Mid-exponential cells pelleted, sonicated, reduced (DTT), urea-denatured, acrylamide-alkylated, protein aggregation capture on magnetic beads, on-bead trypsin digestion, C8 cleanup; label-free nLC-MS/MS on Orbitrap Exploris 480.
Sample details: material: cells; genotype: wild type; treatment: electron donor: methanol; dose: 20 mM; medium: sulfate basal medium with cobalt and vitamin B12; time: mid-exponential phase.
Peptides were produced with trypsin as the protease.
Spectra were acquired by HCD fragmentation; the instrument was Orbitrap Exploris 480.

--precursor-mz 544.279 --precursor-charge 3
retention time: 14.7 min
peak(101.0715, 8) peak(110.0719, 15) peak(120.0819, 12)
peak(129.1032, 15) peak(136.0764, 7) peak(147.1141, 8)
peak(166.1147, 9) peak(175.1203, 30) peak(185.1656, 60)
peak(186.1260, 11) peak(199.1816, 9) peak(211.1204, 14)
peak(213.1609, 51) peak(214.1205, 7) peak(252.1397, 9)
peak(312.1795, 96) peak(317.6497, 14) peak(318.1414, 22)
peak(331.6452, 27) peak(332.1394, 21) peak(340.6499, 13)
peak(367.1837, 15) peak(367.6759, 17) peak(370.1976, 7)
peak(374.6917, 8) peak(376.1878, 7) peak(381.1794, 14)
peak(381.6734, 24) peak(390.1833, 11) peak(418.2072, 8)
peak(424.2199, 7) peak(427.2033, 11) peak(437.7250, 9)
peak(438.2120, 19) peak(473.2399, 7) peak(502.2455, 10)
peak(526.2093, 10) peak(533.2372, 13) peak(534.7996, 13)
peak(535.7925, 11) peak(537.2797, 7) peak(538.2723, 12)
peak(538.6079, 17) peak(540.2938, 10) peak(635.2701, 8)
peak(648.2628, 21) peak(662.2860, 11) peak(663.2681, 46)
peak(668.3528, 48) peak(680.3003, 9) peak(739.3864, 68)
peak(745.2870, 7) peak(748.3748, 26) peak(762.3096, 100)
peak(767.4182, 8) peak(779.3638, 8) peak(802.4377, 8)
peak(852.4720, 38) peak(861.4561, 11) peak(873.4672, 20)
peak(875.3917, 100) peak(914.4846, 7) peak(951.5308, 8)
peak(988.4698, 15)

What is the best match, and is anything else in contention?
QGGHYHVLAGAIDHR (firm)

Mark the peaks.
a1 at 101.0715; imm. H at 110.0719; imm. Y at 136.0764; y1 at 175.1203; int. VL-28 at 185.1656; int. VL at 213.1609; y2 at 312.1795; b6-18^2 at 331.6452; b6-17^2 at 332.1394; b6^2 at 340.6499; y7^2 at 370.1976; b7-18^2 at 381.1794; b7-17^2 at 381.6734; b7^2 at 390.1833; y3 at 427.2033; b8-18^2 at 437.7250; b8-17^2 at 438.2120; b9-18^2 at 473.2399; b10-17^2 at 502.2455; b5-17 at 526.2093; y10-18^2 at 535.7925; precursor-18^3 at 538.2723; precursor-17^3 at 538.6079; y4 at 540.2938; b6-18 at 662.2860; b6-17 at 663.2681; y6 at 668.3528; b6 at 680.3003; y7 at 739.3864; b7 at 779.3638; y8 at 852.4720; y9 at 951.5308
Further peaks fit a co-eluting peptide: ARLPAGSNFR (2+), giving y7 at 748.3748; b8 at 767.4182; y8 at 861.4561; b9 at 914.4846